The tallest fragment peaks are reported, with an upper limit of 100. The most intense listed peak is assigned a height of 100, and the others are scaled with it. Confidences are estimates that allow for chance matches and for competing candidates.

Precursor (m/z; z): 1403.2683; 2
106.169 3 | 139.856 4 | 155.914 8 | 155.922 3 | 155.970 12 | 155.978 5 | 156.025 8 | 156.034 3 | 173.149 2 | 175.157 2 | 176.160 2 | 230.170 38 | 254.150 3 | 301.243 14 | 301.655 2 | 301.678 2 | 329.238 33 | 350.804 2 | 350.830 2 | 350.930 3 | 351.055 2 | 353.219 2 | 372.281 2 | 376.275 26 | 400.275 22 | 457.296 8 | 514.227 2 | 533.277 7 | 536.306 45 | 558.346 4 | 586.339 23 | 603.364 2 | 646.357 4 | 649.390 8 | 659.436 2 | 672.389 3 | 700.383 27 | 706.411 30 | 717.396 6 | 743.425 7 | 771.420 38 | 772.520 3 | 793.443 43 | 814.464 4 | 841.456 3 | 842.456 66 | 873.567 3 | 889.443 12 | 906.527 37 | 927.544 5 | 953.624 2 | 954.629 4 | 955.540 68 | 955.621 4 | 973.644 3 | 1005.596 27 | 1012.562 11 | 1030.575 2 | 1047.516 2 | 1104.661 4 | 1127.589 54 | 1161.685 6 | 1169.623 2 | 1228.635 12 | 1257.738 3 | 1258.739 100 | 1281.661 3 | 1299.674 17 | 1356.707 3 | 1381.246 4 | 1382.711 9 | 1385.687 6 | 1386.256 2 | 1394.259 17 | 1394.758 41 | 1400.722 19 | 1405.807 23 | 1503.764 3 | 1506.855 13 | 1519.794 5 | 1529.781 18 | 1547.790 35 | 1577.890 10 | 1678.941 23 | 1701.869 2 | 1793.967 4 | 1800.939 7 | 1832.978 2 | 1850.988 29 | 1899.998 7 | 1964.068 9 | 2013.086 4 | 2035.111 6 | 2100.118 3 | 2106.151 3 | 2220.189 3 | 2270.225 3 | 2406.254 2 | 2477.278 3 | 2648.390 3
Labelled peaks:
y1 376.28
y2 536.31
y3 649.39
y4 706.41
y5 793.44
y6 906.53
y7 1005.60
y8 1104.66
y9 1161.69
y10 1258.74
y11 1405.81
y12 1506.86
y13 1577.89
y14 1678.94
y15 1793.97
y16 1850.99
y17 1964.07
y18 2035.11
y19 2106.15
y20 2220.19
y22 2406.25
y23 2477.28
b1 329.24
b2 400.28
b3 457.30
b4 586.34
b5 700.38
b6 771.42
b7 842.46
b8 955.54
b9 1012.56
b10 1127.59
b11 1228.64
b12 1299.67
b13 1400.72
b14 1547.79
b16 1701.87
b17 1800.94
b18 1900.00
b19 2013.09
b20 2100.12
b22 2270.23
y16-H2O 1832.98
b12-H2O 1281.66
b13-H2O 1382.71
b14-H2O 1529.78
a1 301.24
a2 372.28
a4 558.35
a5 672.39
a6 743.43
a7 814.46
a8 927.54
a14 1519.79
p-H2O++ 1394.26
p-NH3++ 1394.76
internal-PGV 254.15
internal-PGVV 353.22
tag ion 230.17
First choice: [TMT6plex]-VAGENAAIGDTATFPGVVLSGIC[Carbamidomethyl]K[TMT6plex]
Confidence: 0.99
PTMs: a TMT 6/10/11-plex tag on the N-terminus, carbamidomethylation on C23 and a TMT 6/10/11-plex tag on K24
Elemental formula: C118[13C]8H207N29[15N]2O38S
Calculated mass: 2804.5148 Da
Precursor mass error: +2.6 ppm
Matched intensity: 88%
Backbone bonds with an ion: 23 of 23
Precursor neutral mass: 2804.522 Da
Stretches of unproven order: none

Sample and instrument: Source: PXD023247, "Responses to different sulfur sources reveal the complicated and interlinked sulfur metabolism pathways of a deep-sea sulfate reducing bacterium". Source organism: Oceanidesulfovibrio marinus. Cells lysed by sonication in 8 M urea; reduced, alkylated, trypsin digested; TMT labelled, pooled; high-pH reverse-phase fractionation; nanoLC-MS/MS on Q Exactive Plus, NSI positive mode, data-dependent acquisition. Recorded for this sample: run type: fraction series; strain: CS1; material: cells. Digestion protease: trypsin. The measurements used Q Exactive Plus as the mass spectrometer and HCD for fragmentation.